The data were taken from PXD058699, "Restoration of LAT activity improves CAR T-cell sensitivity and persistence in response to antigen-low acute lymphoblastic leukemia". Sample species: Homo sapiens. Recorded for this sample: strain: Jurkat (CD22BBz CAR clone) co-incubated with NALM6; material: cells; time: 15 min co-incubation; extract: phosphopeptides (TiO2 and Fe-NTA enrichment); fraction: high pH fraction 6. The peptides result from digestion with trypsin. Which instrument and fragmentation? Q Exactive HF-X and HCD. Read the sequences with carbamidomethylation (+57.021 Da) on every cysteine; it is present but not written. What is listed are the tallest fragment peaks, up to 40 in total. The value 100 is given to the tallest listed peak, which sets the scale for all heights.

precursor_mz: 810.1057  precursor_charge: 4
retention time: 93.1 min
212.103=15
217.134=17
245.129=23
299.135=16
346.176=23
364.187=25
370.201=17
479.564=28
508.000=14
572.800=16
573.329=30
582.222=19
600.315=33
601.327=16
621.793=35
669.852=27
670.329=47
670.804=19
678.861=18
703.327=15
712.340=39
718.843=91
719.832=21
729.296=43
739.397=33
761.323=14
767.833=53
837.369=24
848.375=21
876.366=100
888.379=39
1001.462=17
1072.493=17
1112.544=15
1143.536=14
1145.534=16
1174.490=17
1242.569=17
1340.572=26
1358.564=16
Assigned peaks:
573.33	y5
837.37	y7
1340.57	y11
767.83	y13++
582.22	b6
729.30	b7
876.37	b8
1174.49	b11
1358.56	b13
739.40	y7-H3PO4
370.20	y7-H3PO4++
1145.53	y10-H3PO4
1242.57	y11-H3PO4
621.79	y11-H3PO4++
670.33	y12-H3PO4++
718.84	y13-H3PO4++
848.38	a8
212.10	internal PN
217.13	internal FP-CO
245.13	internal FP
299.14	internal PNS
346.18	internal PFT
Top hit: SDHGNAFFPNSPSPFTPPPPQT[+79.9663]PS[+79.9663]PHGTR[+6.0201]
Probability: 85%
Molecular formula: C132[13C]6H197N39O48P2; Monoisotopic mass: 3236.3850 Da; Bond coverage: 9 of 28; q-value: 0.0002; Protein: Son of sevenless homolog 1 (SOS1, Q07889); Residues: 1242-1270; Observed mass: 3236.394 Da; Order not fixed by the main ion series: S1-A6, P9-S11, P12-S13, P14-T16, P19-T22, P23-S24, P25-R29